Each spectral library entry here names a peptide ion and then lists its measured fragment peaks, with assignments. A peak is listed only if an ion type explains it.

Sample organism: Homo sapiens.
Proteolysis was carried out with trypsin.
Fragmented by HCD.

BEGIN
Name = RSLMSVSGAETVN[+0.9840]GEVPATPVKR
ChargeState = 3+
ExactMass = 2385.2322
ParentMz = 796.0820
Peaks
175.118 = 0.052 y1, 302.097 = 0.129 internal N[+0.9840]GE, 373.171 = 0.037 internal TVN[+0.9840]G, 375.735 = 0.042 y7-H2O^2+, 384.739 = 0.306 y7^2+, 400.707 = 0.037 b8-H2O^2+, 401.164 = 0.083 internal VN[+0.9840]GE, 434.273 = 0.069 y8^2+,
445.230 = 0.048 b9^2+, 488.263 = 0.072 b4, 499.334 = 0.141 y4, 509.750 = 0.050 b10^2+, 527.306 = 0.098 y10^2+, 551.270 = 0.171 b11-H2O^2+, 560.275 = 0.073 b11^2+, 575.293 = 0.038 b5,
584.818 = 0.089 y11^2+, 600.383 = 0.057 y5, 600.806 = 0.062 b12-H2O^2+, 671.416 = 0.053 y6, 674.363 = 0.157 b6, 761.393 = 0.082 b7, 768.469 = 1.000 y7, 790.083 = 0.049 parent-H2O^3+,
818.417 = 0.091 b8, 867.538 = 0.134 y8, 889.451 = 0.145 b9, 996.590 = 0.061 y9, 1018.496 = 0.200 b10, 1053.599 = 0.075 y10, 1101.531 = 0.129 b11-H2O, 1119.541 = 0.179 b11,
1168.629 = 0.427 y11, 1190.611 = 0.037 a12, 1218.612 = 0.174 b12, 1267.695 = 0.058 y12, 1333.637 = 0.088 b13, 1519.710 = 0.059 b15, 1618.771 = 0.059 b16
END
Conf.: 99%

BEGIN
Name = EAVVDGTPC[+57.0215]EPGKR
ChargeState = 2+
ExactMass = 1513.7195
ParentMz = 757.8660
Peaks
173.092 = 0.180 a2, 175.119 = 0.332 y1, 183.076 = 0.179 b2-H2O, 201.087 = 0.727 b2, 282.145 = 0.207 b3-H2O, 300.155 = 0.582 b3, 422.210 = 0.152 y7^2+, 457.288 = 0.558 y4,
843.413 = 1.000 y7, 1001.482 = 0.480 y9, 1116.509 = 0.707 y10, 1215.577 = 0.388 y11
END
Conf.: 99%

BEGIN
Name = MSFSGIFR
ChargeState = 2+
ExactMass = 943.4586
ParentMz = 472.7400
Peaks
120.081 = 0.835 immonium F, 175.119 = 0.261 y1, 191.084 = 0.461 a2, 219.079 = 0.265 b2, 348.138 = 0.270 b3-H2O, 435.275 = 0.075 y3, 492.291 = 0.288 y4, 579.324 = 0.863 y5,
726.391 = 1.000 y6, 813.427 = 0.696 y7
END
Conf.: 90%